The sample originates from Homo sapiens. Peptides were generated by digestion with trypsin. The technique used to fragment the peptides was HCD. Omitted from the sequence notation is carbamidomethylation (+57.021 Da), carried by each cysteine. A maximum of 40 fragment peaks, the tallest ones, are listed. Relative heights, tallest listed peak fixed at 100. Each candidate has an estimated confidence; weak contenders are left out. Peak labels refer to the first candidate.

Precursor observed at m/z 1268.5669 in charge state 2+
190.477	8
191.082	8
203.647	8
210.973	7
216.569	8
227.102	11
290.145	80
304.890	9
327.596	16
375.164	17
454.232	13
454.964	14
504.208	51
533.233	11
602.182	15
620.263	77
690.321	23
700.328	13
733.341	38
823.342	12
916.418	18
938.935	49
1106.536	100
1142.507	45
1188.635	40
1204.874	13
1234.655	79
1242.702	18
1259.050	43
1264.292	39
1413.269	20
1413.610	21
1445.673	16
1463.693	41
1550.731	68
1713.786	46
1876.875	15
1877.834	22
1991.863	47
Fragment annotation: 290.145 = y_2, 533.233 = y_5, 620.263 = y_6, 733.341 = y_7, 1106.536 = y_10, 1234.655 = y_11, 1463.693 = y_14, 1550.731 = y_15, 1713.786 = y_16, 1876.875 = y_17, 938.935 = y_17²⁺, 1991.863 = y_18, 823.342 = b_7
Sequence: GVN[+0.9840]CIDYYSGGDKPYLISGADDR, 80%; else GVNCIDYYSGGDKPYLISGADDR at M+1, 20%
Neutral mass: 2535.119 Da